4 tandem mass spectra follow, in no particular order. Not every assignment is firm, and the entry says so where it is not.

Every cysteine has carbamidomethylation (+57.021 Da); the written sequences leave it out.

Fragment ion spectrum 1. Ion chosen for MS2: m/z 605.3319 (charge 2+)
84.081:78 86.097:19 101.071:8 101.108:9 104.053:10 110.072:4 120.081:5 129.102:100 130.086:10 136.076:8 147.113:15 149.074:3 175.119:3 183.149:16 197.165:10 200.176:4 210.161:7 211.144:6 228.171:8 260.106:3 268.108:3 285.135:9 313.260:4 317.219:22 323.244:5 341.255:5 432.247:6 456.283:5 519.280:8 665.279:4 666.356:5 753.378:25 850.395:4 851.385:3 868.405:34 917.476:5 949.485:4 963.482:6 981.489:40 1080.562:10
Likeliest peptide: TNYTVVVDGIK selected as M+1
Match probability: 0.55
Close rivals: none in contention
Assigned peaks: 129.102 (y1-H2O); 84.081 (imm(K-NH3)); 317.219 (y3); 86.097 (imm(L/I)); 147.113 (y1); 130.086 (y1-NH3); 101.108 (imm(K)); 136.076 (imm(Y)); 432.247 (y4)

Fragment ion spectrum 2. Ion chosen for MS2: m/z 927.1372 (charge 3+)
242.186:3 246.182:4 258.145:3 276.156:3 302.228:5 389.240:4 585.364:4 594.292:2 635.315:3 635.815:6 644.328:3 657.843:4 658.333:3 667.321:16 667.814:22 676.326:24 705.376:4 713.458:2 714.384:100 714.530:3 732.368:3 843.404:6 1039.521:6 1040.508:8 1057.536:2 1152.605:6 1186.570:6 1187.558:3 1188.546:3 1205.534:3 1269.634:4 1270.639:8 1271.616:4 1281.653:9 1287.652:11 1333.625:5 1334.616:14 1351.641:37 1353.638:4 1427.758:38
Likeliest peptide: unidentified

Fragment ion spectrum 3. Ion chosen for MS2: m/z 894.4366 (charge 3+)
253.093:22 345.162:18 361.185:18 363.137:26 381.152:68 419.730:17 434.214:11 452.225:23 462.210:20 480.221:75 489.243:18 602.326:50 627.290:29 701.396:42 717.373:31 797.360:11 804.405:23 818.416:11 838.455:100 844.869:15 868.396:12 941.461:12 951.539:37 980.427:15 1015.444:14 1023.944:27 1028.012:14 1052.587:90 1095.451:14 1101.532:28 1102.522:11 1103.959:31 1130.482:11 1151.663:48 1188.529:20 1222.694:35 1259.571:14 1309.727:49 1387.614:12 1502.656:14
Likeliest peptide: (fo)-HSQVFSTAEDNQSAVTIHVLQGER
Match probability: 0.50
Close rivals: HS(fo)QVFSTAEDNQSAVTIHVLQGER (prob. 0.40)
Assigned peaks for the leading candidate: 838.455 (y7); 1052.587 (y9); 480.221 (b4); 381.152 (b3); 602.326 (y5); 1309.727 (y12); 1151.663 (y10); 701.396 (y6); 951.539 (y8); 1222.694 (y11); 627.290 (b5); 452.225 (a4); 253.093 (b2); 462.210 (b4-H2O); 361.185 (y3); 489.243 (y4); 419.730 (y7(2+)); 1028.012 (y19(2+)); 1015.444 (b9); 868.396 (b8-H2O); 797.360 (b7-H2O); 1130.482 (b10)

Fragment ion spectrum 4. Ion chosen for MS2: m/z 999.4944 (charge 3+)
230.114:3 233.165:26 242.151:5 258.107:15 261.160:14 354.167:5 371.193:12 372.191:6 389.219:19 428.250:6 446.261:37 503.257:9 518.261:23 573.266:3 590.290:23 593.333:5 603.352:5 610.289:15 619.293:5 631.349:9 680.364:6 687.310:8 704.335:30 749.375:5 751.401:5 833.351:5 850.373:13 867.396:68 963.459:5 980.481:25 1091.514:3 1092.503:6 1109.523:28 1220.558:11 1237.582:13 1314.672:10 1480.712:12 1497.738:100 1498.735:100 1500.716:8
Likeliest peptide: FLKFFTFMDIEEINALEEEDKNSGK selected as M+2
Match probability: 0.35
Close rivals: none in contention
Assigned peaks: 1109.523 (b18(2+)); 233.165 (a2); 980.481 (b16(2+)); 610.289 (y11(2+)); 261.160 (b2)

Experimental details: Peptides were generated by digestion with trypsin. Spectra from Q Exactive HF, fragmentation method HCD.